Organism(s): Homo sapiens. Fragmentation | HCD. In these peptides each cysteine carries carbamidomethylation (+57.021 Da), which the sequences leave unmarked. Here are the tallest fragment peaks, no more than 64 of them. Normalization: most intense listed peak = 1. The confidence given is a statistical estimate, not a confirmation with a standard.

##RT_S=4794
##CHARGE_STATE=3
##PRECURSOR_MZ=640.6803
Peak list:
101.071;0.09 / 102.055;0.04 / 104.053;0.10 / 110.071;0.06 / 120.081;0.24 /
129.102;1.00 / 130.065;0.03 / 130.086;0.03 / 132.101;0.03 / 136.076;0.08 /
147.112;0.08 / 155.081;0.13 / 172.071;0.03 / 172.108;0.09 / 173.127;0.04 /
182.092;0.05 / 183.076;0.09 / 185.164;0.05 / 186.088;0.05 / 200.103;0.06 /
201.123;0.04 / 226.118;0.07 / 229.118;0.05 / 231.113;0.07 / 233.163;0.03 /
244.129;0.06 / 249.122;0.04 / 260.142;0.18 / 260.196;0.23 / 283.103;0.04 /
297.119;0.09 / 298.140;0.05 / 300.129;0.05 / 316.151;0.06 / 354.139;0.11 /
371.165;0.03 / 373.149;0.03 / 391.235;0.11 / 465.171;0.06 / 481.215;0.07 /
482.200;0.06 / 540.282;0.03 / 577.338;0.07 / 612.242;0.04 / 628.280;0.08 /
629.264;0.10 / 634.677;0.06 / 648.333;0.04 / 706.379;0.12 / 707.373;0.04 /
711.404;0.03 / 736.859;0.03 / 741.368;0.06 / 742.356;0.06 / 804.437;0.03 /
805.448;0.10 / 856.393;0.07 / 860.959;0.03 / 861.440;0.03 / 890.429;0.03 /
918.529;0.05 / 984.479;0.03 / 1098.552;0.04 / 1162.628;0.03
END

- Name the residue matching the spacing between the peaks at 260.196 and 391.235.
  The match is methionine (M): gap 131.039, residue mass 131.040.

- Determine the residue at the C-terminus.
  L/I = leucine or isoleucine.

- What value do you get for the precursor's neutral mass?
  Computed: 1919.019 Da. Method: (m/z − 1.00728) × 3.

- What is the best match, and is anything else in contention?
  QANGQFIDKLVESVMKL
Certainty: 99%
Close rivals: nothing close

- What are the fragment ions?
  imm F 120.081, y2 260.196, internal-MK 260.142, y6 706.379, b4-NH3 354.139, y3 391.235, imm M 104.053, b6-NH3 629.264, y7 805.448, b3-NH3 297.119, a1 101.071, b2-NH3 183.076, a2 172.108, b6-H2O 628.280, b5-H2O 481.215, b8-H2O 856.393, y5 577.338, internal-VM 231.113, internal-DK 244.129, b2 200.103, b5-NH3 482.200, internal-VES 316.151, b7-NH3 742.356, b7-H2O 741.368, precursor-H2O+++ 634.677, b2-H2O 182.092, internal-VES-H2O 298.140, internal-AN 186.088, internal-ID 229.118, y8 918.529, internal-NGQ 300.129, imm E 102.055, internal-ID-CO 201.123, b10-NH3 1098.552, b4 371.165, y15++ 860.959, y1 132.101, b9-H2O 984.479, internal-NG 172.071, y12++ 711.404

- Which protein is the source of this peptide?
  A-kinase anchor protein 4 (AKAP4, Q5JQC9), residues 691 to 707.

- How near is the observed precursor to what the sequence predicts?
  The computed m/z is 640.6802; the error is therefore +0.2 ppm.

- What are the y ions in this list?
  y1, y2, y3, y5, y6, y7, y8, y12 and y15.

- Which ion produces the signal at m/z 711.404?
  m/z 711.404 is assigned as y12++, that is, the last 12 residues (FIDKLVESVMKL), charge 2+.